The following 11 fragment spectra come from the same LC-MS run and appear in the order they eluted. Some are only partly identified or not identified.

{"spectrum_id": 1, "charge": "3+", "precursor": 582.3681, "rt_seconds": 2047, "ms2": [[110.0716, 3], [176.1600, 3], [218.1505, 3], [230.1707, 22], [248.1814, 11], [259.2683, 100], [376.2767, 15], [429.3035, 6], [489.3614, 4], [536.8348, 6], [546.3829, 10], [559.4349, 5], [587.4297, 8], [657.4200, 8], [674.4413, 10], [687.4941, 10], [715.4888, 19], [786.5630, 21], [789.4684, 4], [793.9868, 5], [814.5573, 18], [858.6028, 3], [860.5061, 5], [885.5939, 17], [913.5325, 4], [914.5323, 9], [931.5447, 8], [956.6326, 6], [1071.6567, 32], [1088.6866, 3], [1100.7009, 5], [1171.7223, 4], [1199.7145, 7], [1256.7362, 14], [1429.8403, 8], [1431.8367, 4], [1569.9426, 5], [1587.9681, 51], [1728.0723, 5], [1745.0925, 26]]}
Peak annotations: 1071.6567 (b6+), 1745.0925 (p+), 230.1707 (intact tag), 786.5630 (a3+), 715.4888 (b2+), 814.5573 (b3+), 885.5939 (b4+), 376.2767 (y1+), 1256.7362 (b8+), 674.4413 (y4+), 687.4941 (a2+), 546.3829 (y3+), 587.4297 (b1+), 931.5447 (y7+), 657.4200 (y4-NH3+), 1199.7145 (b7+), 956.6326 (b5+), 860.5061 (y6+), 559.4349 (a1+), 789.4684 (y5+), 489.3614 (y2+), 913.5325 (y7-H2O+), 1171.7223 (a7+)
Peptide candidates:
- (tmt)-K(tmt)QVAADQGIK(tmt) (confidence 99%)
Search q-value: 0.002
Taxon: Bacillus subtilis
Termini: one end was not made by the enzyme

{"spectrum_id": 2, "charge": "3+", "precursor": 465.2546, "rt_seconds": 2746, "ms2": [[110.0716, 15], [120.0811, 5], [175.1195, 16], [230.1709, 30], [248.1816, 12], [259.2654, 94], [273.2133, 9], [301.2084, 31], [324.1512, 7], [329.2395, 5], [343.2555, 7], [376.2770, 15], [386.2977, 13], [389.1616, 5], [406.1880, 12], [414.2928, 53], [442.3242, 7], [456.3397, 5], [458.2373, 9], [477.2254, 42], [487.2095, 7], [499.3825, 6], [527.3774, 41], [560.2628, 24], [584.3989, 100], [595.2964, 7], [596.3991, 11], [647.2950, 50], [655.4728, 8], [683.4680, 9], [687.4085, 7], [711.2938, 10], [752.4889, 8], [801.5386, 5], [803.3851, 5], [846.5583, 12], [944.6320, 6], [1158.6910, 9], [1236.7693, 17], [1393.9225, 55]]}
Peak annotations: 584.3989 (b4+), 414.2928 (b2+), 647.2950 (y6-CH4SO+), 477.2254 (y4+), 527.3774 (b3+), 301.2084 (b1+), 230.1709 (intact tag), 560.2628 (y5-CH4SO+), 175.1195 (y1+), 386.2977 (a2+), 406.1880 (y3+), 711.2938 (y6+), 683.4680 (b5+), 273.2133 (a1+), 655.4728 (a5+), 752.4889 (b6-H2O+), 499.3825 (a3+), 389.1616 (y3-NH3+), 803.3851 (y8-CH4SO+)
Peptide candidates:
- (tmt)-AILGVSM(ox)AC(cam)AR (confidence 99%)
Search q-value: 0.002
Taxon: Bacillus subtilis
Termini: one end was not made by the enzyme

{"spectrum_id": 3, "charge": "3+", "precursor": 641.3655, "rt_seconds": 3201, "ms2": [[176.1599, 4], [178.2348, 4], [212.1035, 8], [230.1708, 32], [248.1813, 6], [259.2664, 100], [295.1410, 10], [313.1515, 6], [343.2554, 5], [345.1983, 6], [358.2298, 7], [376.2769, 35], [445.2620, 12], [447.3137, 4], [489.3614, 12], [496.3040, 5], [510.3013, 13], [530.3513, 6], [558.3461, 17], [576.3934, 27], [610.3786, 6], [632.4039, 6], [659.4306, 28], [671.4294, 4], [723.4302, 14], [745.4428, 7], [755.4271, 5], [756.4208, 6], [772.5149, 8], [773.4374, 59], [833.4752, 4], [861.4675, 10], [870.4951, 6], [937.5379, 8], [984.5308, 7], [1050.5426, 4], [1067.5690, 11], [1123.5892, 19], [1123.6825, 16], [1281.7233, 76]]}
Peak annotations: 773.4374 (b5+), 376.2769 (y1+), 230.1708 (intact tag), 659.4306 (y4-CH4SO+), 576.3934 (y3+), 558.3461 (b3+), 723.4302 (y4+), 445.2620 (b2+), 489.3614 (y2+), 1067.5690 (b8-H2O+), 295.1410 (int. TNP-H2O), 772.5149 (y5-CH4SO+), 745.4428 (a5+), 358.2298 (b1+), 984.5308 (b7+), 870.4951 (b6+), 530.3513 (a3+), 313.1515 (int. TNP), 755.4271 (b5-H2O+)
Peptide candidates:
- (tmt)-QSITNPNTIM(ox)SIK(tmt) with an M+1 precursor (confidence 99%)
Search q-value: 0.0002
Taxon: Bacillus subtilis

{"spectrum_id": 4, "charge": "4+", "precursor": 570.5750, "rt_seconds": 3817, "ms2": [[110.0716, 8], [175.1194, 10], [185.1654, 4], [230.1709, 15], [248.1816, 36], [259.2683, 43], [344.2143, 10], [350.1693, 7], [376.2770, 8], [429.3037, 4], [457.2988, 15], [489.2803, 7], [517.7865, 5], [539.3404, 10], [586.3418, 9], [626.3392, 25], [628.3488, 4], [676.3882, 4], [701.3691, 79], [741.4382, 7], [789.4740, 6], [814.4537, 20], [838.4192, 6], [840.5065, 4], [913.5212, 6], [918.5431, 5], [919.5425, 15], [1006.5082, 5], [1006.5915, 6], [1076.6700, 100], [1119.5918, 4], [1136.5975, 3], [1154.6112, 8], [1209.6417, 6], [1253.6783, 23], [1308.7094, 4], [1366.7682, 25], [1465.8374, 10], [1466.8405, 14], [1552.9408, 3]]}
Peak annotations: 701.3691 (b4+), 626.3392 (y12++), 814.4537 (b5+), 230.1709 (intact tag), 457.2988 (b2+), 175.1194 (y1+), 344.2143 (b1+), 586.3418 (b3+), 110.0716 (immonium H), 913.5212 (b6+), 429.3037 (a2+)
Peptide candidates:
- (tmt)-NLEDIVIVSPDHGGVTRAR with an M+2 precursor (confidence 90%)
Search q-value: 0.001
Taxon: Bacillus subtilis

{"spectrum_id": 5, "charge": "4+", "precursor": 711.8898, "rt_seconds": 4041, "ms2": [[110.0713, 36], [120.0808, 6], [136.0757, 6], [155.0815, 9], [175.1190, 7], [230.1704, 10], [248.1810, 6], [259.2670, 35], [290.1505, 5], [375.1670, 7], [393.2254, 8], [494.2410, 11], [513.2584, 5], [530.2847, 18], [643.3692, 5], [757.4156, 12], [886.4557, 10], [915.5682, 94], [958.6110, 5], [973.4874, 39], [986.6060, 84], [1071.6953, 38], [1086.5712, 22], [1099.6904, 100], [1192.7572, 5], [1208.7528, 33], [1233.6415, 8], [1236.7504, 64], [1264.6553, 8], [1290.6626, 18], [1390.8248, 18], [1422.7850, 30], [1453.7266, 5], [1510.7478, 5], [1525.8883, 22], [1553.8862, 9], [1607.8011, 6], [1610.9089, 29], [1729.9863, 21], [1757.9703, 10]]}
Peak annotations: 1099.6904 (b6+), 915.5682 (b4+), 986.6060 (b5+), 1236.7504 (b7+), 973.4874 (y8+), 1071.6953 (a6+), 110.0713 (immonium H), 1208.7528 (a7+), 1610.9089 (b11+), 1086.5712 (y9+), 1525.8883 (a10+), 1729.9863 (a12+), 530.2847 (y4+), 1390.8248 (b9+), 1290.6626 (y11+), 757.4156 (y6+), 230.1704 (intact tag), 886.4557 (y7+), 1757.9703 (b12+), 155.0815 (int. PG), 1553.8862 (b10+), 1233.6415 (y10+), 393.2254 (y3+), 375.1670 (int. PGYG), 175.1190 (y1+), 136.0757 (immonium Y), 120.0808 (immonium F), 1607.8011 (y14+), 1510.7478 (y13+), 958.6110 (a5+), 643.3692 (y5+), 1453.7266 (y12+), 513.2584 (y4-NH3+)
Peptide candidates:
- (tmt)-NK(tmt)VDAIHPGYGFLSENIHFAR with an M+1 precursor (confidence 99%)
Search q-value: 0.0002
Taxon: Bacillus subtilis

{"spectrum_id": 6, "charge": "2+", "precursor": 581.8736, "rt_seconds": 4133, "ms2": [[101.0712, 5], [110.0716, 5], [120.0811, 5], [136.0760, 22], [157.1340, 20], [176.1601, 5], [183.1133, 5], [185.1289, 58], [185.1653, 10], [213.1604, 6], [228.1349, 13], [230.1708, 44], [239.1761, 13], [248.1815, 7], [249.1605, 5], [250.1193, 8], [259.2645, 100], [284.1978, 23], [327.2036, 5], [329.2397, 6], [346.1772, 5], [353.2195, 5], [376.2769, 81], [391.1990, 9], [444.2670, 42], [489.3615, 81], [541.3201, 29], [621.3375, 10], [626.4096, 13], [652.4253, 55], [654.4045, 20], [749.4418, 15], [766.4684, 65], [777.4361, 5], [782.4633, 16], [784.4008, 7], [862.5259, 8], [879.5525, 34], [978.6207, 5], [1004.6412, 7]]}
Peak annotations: 376.2769 (y1+), 489.3615 (y2+), 766.4684 (y4+), 185.1289 (b2+), 652.4253 (y3+), 230.1708 (intact tag), 879.5525 (y5+), 284.1978 (b3+), 136.0760 (immonium Y), 157.1340 (a2+), 749.4418 (y4-NH3+), 228.1349 (int. LN), 185.1653 (int. VL-CO), 391.1990 (int. LNY), 862.5259 (y5-NH3+), 213.1604 (int. VL), 327.2036 (int. VLN), 978.6207 (y6+)
Peptide candidates:
- LAVLNYLK(tmt) (confidence 99%)
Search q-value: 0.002
Taxon: Bacillus subtilis

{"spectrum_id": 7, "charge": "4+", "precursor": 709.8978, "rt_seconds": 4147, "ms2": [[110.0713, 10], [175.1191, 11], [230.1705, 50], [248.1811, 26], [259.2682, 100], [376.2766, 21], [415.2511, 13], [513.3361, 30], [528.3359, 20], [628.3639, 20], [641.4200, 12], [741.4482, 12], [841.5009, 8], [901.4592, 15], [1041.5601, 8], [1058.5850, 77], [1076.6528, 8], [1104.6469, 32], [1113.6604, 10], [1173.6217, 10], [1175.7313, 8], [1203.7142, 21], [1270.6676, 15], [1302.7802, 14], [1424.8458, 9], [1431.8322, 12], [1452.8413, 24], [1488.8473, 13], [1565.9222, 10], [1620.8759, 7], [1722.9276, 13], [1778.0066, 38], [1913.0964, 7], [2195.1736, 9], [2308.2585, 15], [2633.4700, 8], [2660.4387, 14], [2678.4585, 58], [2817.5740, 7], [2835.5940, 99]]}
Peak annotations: 2835.5940 (p+), 1058.5850 (y6+), 230.1705 (intact tag), 1778.0066 (b15+), 1452.8413 (b12+), 528.3359 (b3+), 2308.2585 (y18+), 1270.6676 (y8+), 1722.9276 (y12+), 415.2511 (b2+), 641.4200 (b4+), 175.1191 (y1+), 1173.6217 (y7+), 1565.9222 (b13+), 1113.6604 (b9+), 2195.1736 (y17+), 1424.8458 (a12+), 1041.5601 (y6-NH3+)
Peptide candidates:
- (tmt)-NAIIATGSRPIELPN(deam)FK(tmt)YSER with an M+1 precursor (confidence 80%)
- none of these (confidence 20%)

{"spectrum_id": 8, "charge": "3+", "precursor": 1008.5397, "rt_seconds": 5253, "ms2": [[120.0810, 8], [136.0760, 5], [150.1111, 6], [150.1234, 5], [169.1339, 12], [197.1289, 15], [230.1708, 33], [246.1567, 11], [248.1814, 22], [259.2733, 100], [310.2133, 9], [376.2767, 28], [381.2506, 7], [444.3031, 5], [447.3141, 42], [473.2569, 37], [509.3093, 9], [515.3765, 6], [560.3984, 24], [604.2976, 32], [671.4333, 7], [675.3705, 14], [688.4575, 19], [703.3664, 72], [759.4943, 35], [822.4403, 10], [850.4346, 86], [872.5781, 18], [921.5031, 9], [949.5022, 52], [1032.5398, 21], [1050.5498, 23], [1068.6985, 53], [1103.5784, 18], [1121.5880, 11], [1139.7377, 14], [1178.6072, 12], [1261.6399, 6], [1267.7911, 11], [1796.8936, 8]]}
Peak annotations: 850.4346 (b6+), 703.3664 (b5+), 1068.6985 (y8+), 949.5022 (b7+), 447.3141 (y2+), 473.2569 (b3+), 759.4943 (y5+), 230.1708 (intact tag), 604.2976 (b4+), 376.2767 (y1+), 560.3984 (y3+), 1050.5498 (b8+), 1032.5398 (b8-H2O+), 688.4575 (y4+), 872.5781 (y6+), 1103.5784 (b9-H2O+), 197.1289 (int. PV), 1139.7377 (y9+), 675.3705 (a5+), 169.1339 (int. PV-CO), 1178.6072 (b10+), 1267.7911 (y11+), 1121.5880 (b9+), 822.4403 (a6+), 921.5031 (a7+), 509.3093 (int. PVIAQ), 310.2133 (int. PVI), 120.0810 (immonium F), 671.4333 (y4-NH3+), 381.2506 (int. APVI), 1261.6399 (b11-CH4SO+)
Peptide candidates:
- (tmt)-GADMVFVTAGM(ox)GGGTGTGAAPVIAQIAK(tmt) with an M+1 precursor (confidence 99%)
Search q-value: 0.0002
Taxon: Bacillus subtilis

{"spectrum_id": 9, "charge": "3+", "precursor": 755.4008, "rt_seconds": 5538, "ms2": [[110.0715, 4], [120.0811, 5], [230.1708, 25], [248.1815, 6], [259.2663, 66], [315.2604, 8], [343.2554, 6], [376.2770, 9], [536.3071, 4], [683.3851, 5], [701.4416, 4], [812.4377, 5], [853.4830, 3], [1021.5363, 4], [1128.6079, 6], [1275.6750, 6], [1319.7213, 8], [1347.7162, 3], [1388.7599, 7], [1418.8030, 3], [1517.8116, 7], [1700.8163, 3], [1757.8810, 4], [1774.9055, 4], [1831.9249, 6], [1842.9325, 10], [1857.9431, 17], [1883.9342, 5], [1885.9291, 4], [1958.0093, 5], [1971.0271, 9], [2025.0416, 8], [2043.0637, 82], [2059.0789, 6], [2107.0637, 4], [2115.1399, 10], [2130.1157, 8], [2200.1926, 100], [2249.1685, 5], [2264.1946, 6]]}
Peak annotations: none made
Peptide candidates: none found

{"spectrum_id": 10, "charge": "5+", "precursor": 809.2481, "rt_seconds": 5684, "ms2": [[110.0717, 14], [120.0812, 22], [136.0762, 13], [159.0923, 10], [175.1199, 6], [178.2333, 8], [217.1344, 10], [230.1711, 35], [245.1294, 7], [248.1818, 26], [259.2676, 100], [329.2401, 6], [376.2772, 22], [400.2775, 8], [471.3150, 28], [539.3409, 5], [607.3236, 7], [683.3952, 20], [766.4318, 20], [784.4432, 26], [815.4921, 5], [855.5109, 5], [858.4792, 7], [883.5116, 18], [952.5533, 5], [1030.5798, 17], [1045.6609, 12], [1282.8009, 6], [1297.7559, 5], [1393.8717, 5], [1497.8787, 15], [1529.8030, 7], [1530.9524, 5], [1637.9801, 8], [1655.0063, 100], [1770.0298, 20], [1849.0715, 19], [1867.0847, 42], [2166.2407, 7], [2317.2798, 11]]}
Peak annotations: 1655.0063 (y10+), 1867.0847 (y12+), 230.1711 (intact tag), 471.3150 (b3+), 784.4432 (b6+), 120.0812 (immonium F), 376.2772 (y1+), 1770.0298 (y11+), 766.4318 (b6-H2O+), 683.3952 (b5+), 1849.0715 (y12-H2O+), 883.5116 (b7+), 1030.5798 (b8+), 110.0717 (immonium H), 1045.6609 (y7+), 217.1344 (int. FP-CO), 159.0923 (immonium W), 1637.9801 (y10-NH3+), 400.2775 (b2+), 245.1294 (int. FP), 2166.2407 (y14+), 329.2401 (b1+), 855.5109 (a7+), 815.4921 (y5-H2O+)
Peptide candidates:
- (tmt)-VAAPDTVFPFSQAESVWLPN(deam)HK(tmt)DVLETARK(tmt) with an M+1 precursor (confidence 90%)
Taxon: Bacillus subtilis

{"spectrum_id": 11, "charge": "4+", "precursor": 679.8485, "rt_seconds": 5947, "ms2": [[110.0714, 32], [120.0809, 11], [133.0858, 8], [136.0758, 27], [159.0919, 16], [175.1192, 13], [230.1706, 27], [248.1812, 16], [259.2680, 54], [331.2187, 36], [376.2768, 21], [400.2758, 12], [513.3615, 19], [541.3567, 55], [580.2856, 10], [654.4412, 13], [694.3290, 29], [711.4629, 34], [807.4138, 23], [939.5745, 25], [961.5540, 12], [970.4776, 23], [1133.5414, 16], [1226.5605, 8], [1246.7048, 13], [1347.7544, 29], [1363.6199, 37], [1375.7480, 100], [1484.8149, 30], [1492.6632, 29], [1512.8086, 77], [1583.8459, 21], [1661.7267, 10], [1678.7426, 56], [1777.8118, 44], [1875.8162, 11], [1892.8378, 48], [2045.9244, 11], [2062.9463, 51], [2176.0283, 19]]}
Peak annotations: 1375.7480 (b10+), 1512.8086 (b11+), 1678.7426 (y12+), 541.3567 (b3+), 2062.9463 (y16+), 1892.8378 (y14+), 1777.8118 (y13+), 331.2187 (b1+), 711.4629 (b5+), 110.0714 (immonium H), 1484.8149 (a11+), 1492.6632 (y11+), 1347.7544 (a10+), 694.3290 (y5+), 230.1706 (intact tag), 136.0758 (immonium Y), 939.5745 (b7+), 807.4138 (y6+), 970.4776 (y7+), 1583.8459 (b12+), 2176.0283 (y17+), 513.3615 (a3+), 1133.5414 (y8+), 159.0919 (immonium W), 654.4412 (b4+), 175.1192 (y1+), 400.2758 (a2+), 2045.9244 (y16-NH3+), 1875.8162 (y14-NH3+), 580.2856 (y4+), 1661.7267 (y12-NH3+)
Peptide candidates:
- (tmt)-TPILGLDVWEHAYYLNYQNR + a sodium ion in place of a proton (+21.982 Da) (site open) (confidence 90%)
Taxon: Bacillus subtilis

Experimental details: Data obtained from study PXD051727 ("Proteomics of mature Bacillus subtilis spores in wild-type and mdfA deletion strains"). Sample: Bacillus subtilis PY79. Protease: trypsin. Data were collected on Orbitrap Fusion.